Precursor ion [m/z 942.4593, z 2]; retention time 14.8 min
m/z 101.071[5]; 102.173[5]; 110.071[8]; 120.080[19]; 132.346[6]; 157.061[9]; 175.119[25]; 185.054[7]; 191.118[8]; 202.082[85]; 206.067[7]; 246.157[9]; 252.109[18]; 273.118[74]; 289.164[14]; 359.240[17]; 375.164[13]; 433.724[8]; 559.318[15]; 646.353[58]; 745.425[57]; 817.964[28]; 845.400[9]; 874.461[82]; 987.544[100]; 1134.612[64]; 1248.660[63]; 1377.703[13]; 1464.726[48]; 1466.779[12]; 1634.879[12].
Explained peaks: y1 +R (175.12), y2 +A (246.16), y3 +I (359.24), y5 +AE (559.32), y6 +S (646.35), y7 +V (745.43), y8 +E (874.46), y9 +L (987.54), y10 +F (1134.61), y11 +N (1248.66), y12 +E (1377.70), y13 +S (1464.73), b2 +SN (202.08), b3 +A (273.12), b2-NH3 (185.05), Imm-F (120.08)
Potential peptides:
1. SNAFSENFLEVSAEIAR (prob. 99%)
Mods: none
Formula: C82H126N22O29
Calculated mass: 1882.9061 Da
Precursor error: -1.1 ppm
Matched intensity: 82%
Cleavages seen: 14 of 16
Measured neutral mass: 1882.904 Da
Residues whose order the peaks leave open: S1-N2, A13-E14

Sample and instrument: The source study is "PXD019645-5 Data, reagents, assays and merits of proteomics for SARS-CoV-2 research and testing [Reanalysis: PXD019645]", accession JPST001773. The digesting enzyme was trypsin. The mass spectrometer was Orbitrap Fusion Lumos.